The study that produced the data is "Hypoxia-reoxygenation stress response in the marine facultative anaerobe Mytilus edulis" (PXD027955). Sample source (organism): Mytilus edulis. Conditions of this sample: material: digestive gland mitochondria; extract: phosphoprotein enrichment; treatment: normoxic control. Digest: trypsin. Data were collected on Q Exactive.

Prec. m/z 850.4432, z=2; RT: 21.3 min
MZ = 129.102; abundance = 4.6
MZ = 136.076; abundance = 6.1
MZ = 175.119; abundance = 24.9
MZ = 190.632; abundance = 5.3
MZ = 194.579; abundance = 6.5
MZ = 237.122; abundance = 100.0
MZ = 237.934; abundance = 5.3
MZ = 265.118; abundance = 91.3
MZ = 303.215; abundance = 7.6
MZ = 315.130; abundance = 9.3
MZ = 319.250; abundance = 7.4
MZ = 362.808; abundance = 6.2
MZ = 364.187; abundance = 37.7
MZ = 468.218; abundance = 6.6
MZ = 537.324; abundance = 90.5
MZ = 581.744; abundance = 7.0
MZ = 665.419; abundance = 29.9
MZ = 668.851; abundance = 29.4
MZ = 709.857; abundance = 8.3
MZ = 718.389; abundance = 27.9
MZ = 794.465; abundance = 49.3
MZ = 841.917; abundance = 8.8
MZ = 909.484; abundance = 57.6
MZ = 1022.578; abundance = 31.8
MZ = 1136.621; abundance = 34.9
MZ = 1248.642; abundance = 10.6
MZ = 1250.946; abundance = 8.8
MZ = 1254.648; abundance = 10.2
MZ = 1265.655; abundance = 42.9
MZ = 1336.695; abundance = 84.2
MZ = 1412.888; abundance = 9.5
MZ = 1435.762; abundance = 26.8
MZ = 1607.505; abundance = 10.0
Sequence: TYVAENLDEKPHKR 0.99
PTMs: none | Calculated monoisotopic mass: 1698.8689 Da | Error: +1.7 ppm | Intensity explained: 89% | Backbone bonds with an ion: 11 of 13 | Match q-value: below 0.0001 | Protein's organism: Mytilus edulis | Order not shown by the fragments: T1-Y2, P11-H12
Interpreted peaks: 136.076 -> Y immonium, 175.119 -> y1+, 237.122 -> a2+, 265.118 -> b2+, 303.215 -> y2+, 315.130 -> AEN internal, 364.187 -> b3+, 537.324 -> y4+, 665.419 -> y5+, 668.851 -> y11++, 718.389 -> y12++, 794.465 -> y6+, 841.917 -> p-NH3++, 909.484 -> y7+, 1022.578 -> y8+, 1136.621 -> y9+, 1248.642 -> y10-NH3+, 1265.655 -> y10+, 1336.695 -> y11+, 1435.762 -> y12+